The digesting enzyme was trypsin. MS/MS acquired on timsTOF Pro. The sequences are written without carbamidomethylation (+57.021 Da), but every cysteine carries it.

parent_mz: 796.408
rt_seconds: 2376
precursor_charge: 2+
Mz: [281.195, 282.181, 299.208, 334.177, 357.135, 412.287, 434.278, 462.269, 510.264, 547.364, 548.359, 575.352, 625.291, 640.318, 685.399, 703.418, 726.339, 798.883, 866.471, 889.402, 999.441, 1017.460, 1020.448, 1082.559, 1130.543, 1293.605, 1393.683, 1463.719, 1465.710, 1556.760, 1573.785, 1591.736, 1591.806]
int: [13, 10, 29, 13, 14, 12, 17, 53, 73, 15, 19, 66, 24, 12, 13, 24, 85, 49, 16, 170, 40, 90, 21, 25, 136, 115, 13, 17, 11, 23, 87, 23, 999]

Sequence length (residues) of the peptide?
13 residues.

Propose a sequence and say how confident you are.
KAVYLQYTDATYR, 0.99

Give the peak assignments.
510.26 y4; 625.29 y5; 726.34 y6; 889.40 y7; 1017.46 y8; 1130.54 y9; 1293.61 y10; 1463.72 y12; 299.21 b3; 462.27 b4; 575.35 b5; 703.42 b6; 866.47 b7; 1082.56 b9; 999.44 y8-H2O; 281.20 b3-H2O; 282.18 b3-NH3; 685.40 b6-H2O; 434.28 a4; 1591.81 prec; 334.18 AVY internal

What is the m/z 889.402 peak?
m/z 889.402 corresponds to y7, i.e. the last 7 residues (YTDATYR), charge 1+.

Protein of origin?
ferroxidase (cp, A0A6P6J1W4, Carassius auratus), residues 72 to 84 (not unique: other genes encoding it, 22).

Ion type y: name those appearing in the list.
y4, y5, y6, y7, y8, y9, y10 and y12.